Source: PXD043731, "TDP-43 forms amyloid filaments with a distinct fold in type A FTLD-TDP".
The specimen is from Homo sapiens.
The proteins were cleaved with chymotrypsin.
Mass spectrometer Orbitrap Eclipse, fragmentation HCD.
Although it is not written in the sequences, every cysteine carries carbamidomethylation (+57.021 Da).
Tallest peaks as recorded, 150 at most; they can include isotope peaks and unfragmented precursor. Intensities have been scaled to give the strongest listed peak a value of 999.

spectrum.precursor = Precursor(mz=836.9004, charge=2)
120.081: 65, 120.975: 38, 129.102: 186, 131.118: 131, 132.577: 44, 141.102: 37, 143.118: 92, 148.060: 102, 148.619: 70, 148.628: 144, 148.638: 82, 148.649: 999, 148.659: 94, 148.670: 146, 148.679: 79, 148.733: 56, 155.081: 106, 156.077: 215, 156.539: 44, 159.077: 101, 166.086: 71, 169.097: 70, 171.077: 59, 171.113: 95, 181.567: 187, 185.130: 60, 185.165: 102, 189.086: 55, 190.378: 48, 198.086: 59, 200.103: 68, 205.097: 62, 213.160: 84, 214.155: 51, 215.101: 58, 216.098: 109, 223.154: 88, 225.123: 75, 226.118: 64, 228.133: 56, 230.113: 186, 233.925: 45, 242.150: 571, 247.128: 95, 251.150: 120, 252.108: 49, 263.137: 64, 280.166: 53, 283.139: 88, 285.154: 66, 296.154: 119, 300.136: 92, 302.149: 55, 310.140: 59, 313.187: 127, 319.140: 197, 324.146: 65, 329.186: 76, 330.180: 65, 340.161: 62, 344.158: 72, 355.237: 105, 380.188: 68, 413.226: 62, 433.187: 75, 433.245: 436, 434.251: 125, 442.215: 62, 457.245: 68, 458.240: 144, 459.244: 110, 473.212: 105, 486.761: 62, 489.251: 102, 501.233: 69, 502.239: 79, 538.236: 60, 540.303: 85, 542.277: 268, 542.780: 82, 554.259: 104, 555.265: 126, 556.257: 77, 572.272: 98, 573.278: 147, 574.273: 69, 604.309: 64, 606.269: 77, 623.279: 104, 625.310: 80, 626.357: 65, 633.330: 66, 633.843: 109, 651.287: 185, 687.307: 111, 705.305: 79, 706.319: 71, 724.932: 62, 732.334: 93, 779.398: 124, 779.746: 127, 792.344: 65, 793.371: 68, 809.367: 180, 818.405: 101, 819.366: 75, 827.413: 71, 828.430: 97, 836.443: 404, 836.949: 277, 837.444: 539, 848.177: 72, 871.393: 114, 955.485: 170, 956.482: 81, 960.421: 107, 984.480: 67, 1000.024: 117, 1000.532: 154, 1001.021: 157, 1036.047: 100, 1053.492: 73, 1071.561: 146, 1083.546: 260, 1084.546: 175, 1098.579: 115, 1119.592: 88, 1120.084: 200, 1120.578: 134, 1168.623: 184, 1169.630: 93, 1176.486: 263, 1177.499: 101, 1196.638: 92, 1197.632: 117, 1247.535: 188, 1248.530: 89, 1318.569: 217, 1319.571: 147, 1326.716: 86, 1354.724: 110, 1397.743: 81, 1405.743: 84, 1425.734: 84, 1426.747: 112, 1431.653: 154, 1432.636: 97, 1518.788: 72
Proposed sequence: LQLAASENNGGEGIHY
How sure: almost certain, 99%
Mods: none; Molecular formula: C71H109N21O26; Backbone bonds with an ion: 8 of 15; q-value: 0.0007; Source protein: DNA-dependent protein kinase catalytic subunit (PRKDC, P78527); Location: 2169-2184; Organism: Homo sapiens; Neutral mass: 1671.786 Da; Residues the ladder does not order: L1-Q2, S6-E7, G10-E12, G13-I14, H15-Y16
Marked peaks:
b2: 242.15
y11: 1176.49
y13: 1318.57
y2: 319.14
y12: 1247.54
y14: 1431.65
y13 iso1: 1319.57
y9: 960.42
b3: 355.24
y4: 489.25
y11 iso1: 1177.50
y7: 732.33
y12 iso1: 1248.53
b2-NH3: 225.12
a2: 214.16